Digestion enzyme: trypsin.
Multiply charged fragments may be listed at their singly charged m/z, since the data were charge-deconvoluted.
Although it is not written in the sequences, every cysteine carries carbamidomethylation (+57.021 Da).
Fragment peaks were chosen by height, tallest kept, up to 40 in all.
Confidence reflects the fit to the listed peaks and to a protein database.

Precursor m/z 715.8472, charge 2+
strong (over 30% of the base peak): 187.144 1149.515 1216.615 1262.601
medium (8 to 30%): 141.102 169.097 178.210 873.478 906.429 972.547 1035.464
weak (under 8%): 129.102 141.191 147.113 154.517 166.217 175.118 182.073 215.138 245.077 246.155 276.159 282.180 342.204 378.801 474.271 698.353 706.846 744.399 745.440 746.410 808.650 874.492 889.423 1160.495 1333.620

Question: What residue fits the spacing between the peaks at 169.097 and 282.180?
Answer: That is a gap of 113.083, so it matches leucine or isoleucine (L/I) (residue mass 113.084).

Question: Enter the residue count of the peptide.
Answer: Length: 12 residues.

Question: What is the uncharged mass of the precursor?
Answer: 1429.680 Da, i.e. (m/z − 1.00728) × 2.

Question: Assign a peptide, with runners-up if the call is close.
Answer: PALNECCLNIAR [99%]

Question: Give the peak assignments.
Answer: {"a2": 141.102, "b2": 169.097, "y1": 175.118, "y2": 246.155, "b3": 282.180, "prec-H2O^2+": 706.846, "y6": 746.410, "y7": 906.429, "y8": 1035.464, "y9": 1149.515, "y10": 1262.601, "y11": 1333.620}